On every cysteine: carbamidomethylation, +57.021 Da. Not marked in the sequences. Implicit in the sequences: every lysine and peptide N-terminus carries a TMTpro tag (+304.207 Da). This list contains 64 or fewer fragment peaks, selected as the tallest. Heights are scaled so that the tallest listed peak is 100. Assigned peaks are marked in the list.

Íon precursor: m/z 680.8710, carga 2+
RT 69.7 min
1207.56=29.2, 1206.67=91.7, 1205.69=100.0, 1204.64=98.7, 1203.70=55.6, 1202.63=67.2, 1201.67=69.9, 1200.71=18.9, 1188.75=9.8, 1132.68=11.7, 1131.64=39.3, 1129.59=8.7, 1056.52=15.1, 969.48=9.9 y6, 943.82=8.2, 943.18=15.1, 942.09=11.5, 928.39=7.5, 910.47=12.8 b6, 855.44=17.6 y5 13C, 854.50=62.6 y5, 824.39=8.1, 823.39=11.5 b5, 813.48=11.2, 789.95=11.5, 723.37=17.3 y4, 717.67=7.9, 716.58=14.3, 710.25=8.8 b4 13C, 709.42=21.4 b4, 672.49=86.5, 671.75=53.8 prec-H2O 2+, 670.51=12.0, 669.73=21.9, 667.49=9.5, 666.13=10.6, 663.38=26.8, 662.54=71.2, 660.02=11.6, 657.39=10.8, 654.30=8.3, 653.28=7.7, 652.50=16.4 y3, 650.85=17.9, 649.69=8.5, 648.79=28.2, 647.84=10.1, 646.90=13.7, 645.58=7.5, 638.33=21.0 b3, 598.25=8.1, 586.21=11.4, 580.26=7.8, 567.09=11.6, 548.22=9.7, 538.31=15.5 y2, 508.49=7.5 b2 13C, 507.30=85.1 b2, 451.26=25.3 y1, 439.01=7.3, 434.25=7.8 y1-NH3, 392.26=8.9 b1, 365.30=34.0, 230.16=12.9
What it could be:
1. SDMANSK (99%)
Modified residues: only the fixed ones; Formula: C44[13C]14H99N11[15N]4O19S; Calculated monoisotopic mass: 1359.7313 Da; Mass error: -2.9 ppm; Matched intensity: 26%; Neutral mass: 1359.727 Da

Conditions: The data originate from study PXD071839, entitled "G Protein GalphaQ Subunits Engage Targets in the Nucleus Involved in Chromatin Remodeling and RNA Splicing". The analysed material came from Homo sapiens. The sample: strain: HEK293A; material: cells; extract: streptavidin pulldown of biotinylated proteins; multiplexed conditions: Galphaq(Q209L)-TurboID, Galphaq(wild type)-TurboID, TurboID-CaaX control. Proteolysis: trypsin. The peptide ions were fragmented by CID; the mass spectrometer was Orbitrap Fusion. MS2 resolution: low (0.5 m/z tolerance).